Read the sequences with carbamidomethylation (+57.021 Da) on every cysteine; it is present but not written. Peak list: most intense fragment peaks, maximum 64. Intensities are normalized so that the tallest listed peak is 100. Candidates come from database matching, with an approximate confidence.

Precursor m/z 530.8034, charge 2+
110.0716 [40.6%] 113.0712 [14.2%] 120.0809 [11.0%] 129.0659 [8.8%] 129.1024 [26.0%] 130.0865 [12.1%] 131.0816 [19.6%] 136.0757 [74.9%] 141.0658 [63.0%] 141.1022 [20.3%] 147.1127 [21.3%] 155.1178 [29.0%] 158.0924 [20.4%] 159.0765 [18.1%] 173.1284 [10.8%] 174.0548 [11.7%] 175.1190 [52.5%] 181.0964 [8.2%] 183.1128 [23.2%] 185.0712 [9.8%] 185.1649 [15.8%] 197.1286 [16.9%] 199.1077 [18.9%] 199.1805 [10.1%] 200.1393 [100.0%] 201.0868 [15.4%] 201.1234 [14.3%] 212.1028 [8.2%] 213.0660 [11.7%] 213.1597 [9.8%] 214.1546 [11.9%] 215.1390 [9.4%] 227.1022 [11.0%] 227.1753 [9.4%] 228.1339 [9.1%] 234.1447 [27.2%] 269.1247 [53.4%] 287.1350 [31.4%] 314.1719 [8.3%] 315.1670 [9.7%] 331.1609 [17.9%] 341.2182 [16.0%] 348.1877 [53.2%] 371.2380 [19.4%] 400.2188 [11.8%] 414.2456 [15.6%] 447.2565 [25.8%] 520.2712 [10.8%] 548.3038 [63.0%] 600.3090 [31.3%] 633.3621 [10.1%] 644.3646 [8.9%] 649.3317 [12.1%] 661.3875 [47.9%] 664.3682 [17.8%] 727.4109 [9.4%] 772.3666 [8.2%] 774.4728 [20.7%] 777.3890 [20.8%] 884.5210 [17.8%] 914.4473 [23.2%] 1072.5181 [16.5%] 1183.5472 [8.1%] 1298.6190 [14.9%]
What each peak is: {"129.1024": "y1-H2O", "130.0865": "y1-NH3", "131.0816": "a2", "141.0658": "b2-H2O", "147.1127": "y1", "159.0765": "b2", "234.1447": "y2", "269.1247": "b3-H2O", "287.1350": "b3", "315.1670": "internal-TVN", "331.1609": "y3-NH3", "348.1877": "y3", "400.2188": "b4", "447.2565": "y4", "548.3038": "y5", "644.3646": "y6-NH3", "661.3875": "y6", "774.4728": "y7", "884.5210": "y8-H2O"}
Plausible peptides:
  GTQLITVNSK (very high, 99%)
Chemical formula: C45H81N13O16 | Error: -0.2 ppm | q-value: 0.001 | Observed mass: 1059.592 Da

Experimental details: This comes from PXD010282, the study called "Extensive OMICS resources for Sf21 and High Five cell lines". Species listed for the study: Spodoptera frugiperda and Trichoplusia ni. The sample: strain: Sf21; material: cells; extract: tryptic peptides, high pH reversed-phase prefractionated; method: MaxQuant Andromeda peak list, HCD FTMS. Protease for the digest: trypsin. The peak lists were processed by MaxQuant, which moves fragments of known charge to their 1+ m/z.